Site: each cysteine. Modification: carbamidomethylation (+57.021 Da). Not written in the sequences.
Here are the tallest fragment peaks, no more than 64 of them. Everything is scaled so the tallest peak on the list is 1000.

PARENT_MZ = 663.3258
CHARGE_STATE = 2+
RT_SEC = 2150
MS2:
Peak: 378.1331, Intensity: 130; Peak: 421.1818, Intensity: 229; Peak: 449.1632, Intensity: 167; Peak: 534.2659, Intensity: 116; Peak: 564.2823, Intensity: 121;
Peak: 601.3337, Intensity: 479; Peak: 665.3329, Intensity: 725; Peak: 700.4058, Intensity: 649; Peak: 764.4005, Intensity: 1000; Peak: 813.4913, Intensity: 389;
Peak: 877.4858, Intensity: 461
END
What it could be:
  ADDFLVTEM[Oxidation]LR (prob. 0.90)
Formula: C57H92N14O20S | Precursor mass error: +2.8 ppm | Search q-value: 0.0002
Labelled peaks: 378.1331 (internal DDF), 449.1632 (b4), 564.2823 (y4), 601.3337 (y5-CH4SO), 665.3329 (y5), 700.4058 (y6-CH4SO), 764.4005 (y6), 813.4913 (y7-CH4SO), 877.4858 (y7)

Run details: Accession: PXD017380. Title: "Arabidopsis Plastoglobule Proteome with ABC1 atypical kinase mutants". The sample analysed here came from Arabidopsis thaliana. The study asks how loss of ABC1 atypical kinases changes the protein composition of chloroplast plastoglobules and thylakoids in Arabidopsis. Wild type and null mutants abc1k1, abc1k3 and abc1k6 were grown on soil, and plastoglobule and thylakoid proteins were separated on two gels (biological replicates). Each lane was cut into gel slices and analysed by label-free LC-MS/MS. Sample conditions: strain: Col-0; time: 2.5 weeks growth; medium: soil, 16 hour photoperiod. Peptides were produced with trypsin as the protease. Instrument used: Q Exactive.